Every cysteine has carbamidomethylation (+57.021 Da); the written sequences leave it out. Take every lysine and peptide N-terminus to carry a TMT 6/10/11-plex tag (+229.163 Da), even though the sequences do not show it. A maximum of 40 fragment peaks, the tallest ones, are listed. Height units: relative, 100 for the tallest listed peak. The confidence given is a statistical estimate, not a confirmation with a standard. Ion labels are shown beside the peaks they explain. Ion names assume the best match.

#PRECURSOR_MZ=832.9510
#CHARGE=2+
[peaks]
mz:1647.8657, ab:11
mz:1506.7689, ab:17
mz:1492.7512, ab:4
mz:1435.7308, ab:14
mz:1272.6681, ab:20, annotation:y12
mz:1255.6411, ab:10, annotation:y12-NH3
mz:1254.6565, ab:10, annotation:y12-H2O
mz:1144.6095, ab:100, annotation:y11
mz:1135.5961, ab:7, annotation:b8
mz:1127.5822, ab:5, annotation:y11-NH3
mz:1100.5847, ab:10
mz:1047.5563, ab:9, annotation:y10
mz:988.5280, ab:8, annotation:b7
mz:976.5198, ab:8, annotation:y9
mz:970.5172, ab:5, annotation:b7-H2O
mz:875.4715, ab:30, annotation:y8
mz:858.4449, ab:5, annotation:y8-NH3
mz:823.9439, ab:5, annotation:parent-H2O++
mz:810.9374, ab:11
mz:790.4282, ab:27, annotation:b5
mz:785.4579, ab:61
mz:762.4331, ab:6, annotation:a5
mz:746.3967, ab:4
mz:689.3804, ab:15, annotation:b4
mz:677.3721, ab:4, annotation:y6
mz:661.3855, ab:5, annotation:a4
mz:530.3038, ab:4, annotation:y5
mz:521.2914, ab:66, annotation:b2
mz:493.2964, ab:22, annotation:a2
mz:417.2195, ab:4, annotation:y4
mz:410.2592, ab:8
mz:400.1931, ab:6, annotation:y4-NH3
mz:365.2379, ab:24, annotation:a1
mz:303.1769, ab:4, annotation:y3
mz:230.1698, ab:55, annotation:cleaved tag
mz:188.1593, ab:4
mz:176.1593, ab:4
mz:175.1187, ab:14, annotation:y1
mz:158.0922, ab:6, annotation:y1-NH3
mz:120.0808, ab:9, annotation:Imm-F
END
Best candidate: YQPATPTFLNAGR 99%
Modified residues: only the fixed ones | Monoisotopic mass: 1663.8885 Da | Precursor mass error: -0.6 ppm | Explained intensity: 77% | Cleavages seen: 10 of 12 | Precursor neutral mass: 1663.887 Da

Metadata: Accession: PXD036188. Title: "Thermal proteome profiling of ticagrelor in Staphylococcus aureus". Organism of origin: Staphylococcus aureus. Experimental condition: tmt mix: ticagrelor doses and temperatures (2D thermal proteome profiling). Digestion enzyme: trypsin. The experiment used Q Exactive as its mass spectrometer.